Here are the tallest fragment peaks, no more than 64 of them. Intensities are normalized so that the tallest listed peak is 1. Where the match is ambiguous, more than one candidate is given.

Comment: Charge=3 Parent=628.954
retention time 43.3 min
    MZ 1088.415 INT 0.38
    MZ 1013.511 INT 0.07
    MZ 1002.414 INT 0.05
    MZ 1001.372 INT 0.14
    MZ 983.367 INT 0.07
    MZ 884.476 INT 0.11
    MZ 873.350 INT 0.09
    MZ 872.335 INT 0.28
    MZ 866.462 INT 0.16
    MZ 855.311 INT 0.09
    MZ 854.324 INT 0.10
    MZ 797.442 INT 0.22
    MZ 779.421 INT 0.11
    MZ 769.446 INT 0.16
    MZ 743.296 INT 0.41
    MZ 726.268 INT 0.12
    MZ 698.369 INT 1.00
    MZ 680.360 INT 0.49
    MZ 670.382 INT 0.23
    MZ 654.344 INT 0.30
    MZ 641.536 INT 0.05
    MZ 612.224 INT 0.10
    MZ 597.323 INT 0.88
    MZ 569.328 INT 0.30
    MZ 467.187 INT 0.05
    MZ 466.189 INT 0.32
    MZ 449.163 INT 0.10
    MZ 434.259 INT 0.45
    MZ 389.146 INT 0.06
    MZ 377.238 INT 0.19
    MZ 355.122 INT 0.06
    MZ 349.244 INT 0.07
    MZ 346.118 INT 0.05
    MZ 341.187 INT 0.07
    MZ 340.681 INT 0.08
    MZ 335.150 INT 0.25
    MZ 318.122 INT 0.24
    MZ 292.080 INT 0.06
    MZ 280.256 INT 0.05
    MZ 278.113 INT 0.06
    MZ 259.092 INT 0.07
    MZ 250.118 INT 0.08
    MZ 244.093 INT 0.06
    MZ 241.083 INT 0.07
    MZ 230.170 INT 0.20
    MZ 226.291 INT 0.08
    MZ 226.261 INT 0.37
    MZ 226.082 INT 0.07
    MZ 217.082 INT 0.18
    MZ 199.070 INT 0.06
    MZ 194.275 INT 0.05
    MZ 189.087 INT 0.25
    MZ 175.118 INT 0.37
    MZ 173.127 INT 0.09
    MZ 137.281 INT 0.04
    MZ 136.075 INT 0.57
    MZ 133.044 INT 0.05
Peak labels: y1 (175.118); y2 (335.150); y3 (466.189); y5 (743.296); y6 (872.335); y7 (1001.372); y8 (1088.415); b1 (377.238); b2 (434.259); b3 (597.323); b4 (698.369); b5 (797.442); b6 (884.476); b7 (1013.511); y2-17 (318.122); y3-17 (449.163); y4-17 (612.224); y5-17 (726.268); y6-18 (854.324); y6-17 (855.311); y7-18 (983.367); b4-18 (680.360); b5-18 (779.421); b6-18 (866.462); a1 (349.244); a3 (569.328); a5 (769.446); int. SE-28 (189.087); int. SE-18 (199.070); int. SE (217.082); int. EN-18 (226.082); int. EE-18 (241.083); int. EN (244.093); int. NY-28 (250.118); int. EE (259.092); int. NY (278.113); int. MC(cam) (292.080); imm(C(cam)) (133.044); imm(Y) (136.075); intact tag (230.170)
Best hit: (tmt)-FGYTVSEENYMC(cam)R
Conf.: confident
Backbone bonds with an ion: 11 of 12; Neutral mass: 1883.840 Da

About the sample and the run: In terms of species, the sample is from Homo sapiens. The sample: strain: SaOS-2; material: osteosarcoma cells; tmt mix: MST4 overexpression and empty vector control, three replicates each. Protein digestion was performed with trypsin. Instrument: Orbitrap Fusion (fragmentation by HCD).